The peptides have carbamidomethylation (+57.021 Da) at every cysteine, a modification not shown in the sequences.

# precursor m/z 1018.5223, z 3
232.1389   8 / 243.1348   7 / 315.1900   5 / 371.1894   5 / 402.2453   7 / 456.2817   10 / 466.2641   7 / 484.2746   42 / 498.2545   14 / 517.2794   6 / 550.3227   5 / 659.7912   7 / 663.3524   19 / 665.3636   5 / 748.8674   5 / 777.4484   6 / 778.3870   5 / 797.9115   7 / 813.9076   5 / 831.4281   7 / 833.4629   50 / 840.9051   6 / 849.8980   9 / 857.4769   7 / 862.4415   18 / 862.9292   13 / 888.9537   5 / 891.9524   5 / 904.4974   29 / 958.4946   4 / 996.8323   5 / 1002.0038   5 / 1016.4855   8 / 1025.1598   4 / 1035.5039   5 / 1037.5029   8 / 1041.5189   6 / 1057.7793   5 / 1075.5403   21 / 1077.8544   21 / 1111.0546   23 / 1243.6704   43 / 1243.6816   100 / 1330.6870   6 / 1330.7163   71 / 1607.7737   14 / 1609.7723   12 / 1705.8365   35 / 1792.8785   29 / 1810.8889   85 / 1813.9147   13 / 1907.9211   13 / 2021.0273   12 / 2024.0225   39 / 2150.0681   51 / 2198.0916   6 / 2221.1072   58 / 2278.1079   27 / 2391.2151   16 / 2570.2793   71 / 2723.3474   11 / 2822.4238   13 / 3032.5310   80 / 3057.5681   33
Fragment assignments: 1243.6816 -> y12, 1810.8889 -> b17, 1330.7163 -> y13, 2570.2793 -> y24, 2221.1072 -> b21, 2150.0681 -> b20, 833.4629 -> y8, 484.2746 -> b5, 1705.8365 -> b16-H2O, 1792.8785 -> b17-H2O, 904.4974 -> y9, 2278.1079 -> b22, 1111.0546 -> b21++, 1075.5403 -> b20++, 663.3524 -> y6, 862.4415 -> b16++, 2391.2151 -> b23, 1907.9211 -> b18, 2822.4238 -> b27, 2021.0273 -> b19, 2723.3474 -> b26, 456.2817 -> a5, 232.1389 -> y2, 243.1348 -> b2, 466.2641 -> b5-H2O, 857.4769 -> b8, 402.2453 -> y4, 517.2794 -> y10++, 371.1894 -> b4, 1002.0038 -> y19++
Peptide: LEAGLPLYGHDLDETVSPIEAGLNFAVGR
Probability: 99%
PTMs: none | Elemental formula: C137H213N35O44 | Calculated mass: 3052.5506 Da | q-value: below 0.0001 | From protein: aminomethyltransferase (gcvT, A0A0H3CD57) | Protein positions: 237-265 | Protein's organism: Caulobacter vibrioides | Measured neutral mass: 3052.545 Da | Order taken from the database: L1-E2, A3-G4, P6-Y8, G9-H10, D11-V16, N24-F25, G28-R29

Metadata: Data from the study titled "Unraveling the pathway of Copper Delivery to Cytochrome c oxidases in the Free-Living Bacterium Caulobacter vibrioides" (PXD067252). The sample was sourced from Caulobacter vibrioides NA1000. Sample conditions: strain: NA1000; material: whole cells. The digesting enzyme was trypsin. Run on timsTOF Pro.